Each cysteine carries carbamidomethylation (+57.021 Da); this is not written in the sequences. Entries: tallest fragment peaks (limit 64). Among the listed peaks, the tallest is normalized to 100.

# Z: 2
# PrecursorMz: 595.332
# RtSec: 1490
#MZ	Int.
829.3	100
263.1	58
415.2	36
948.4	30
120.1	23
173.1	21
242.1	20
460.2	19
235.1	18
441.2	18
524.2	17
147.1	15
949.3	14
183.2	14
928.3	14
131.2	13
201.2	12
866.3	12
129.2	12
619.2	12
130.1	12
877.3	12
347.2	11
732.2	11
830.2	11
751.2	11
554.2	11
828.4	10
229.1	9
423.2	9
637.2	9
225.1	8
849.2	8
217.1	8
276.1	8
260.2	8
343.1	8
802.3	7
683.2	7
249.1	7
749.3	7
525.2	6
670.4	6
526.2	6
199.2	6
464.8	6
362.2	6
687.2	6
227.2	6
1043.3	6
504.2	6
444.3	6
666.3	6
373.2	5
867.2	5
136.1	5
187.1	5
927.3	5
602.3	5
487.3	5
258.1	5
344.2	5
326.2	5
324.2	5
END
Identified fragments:
  948.4 y9
  120.1 F immonium
  242.1 b2
  441.2 b5
  147.1 y1
  949.3 y9 M+1
  129.2 y1-18
  877.3 y8
  732.2 y6-17
  423.2 b5-18
  225.1 b2-17
  260.2 y2
  802.3 y7-18
  749.3 y6
  1043.3 b10
  373.2 y3
  602.3 y5
  487.3 y4
Peptide call: LQAGAFDNLLK, 0.99
Molecular formula: C54H88N14O16
Intensity explained: 27%
Bond coverage: 8 of 10
Measured neutral mass: 1188.649 Da
Order not fixed by the main ion series: L1-Q2, G4-A5

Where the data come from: The study's record names Drosophila melanogaster and Homo sapiens. Conditions of this sample: strain: S2. The peptides result from digestion with trypsin. These spectra were measured on Orbitrap Fusion. Expect fragment mass errors of up to 0.5 m/z.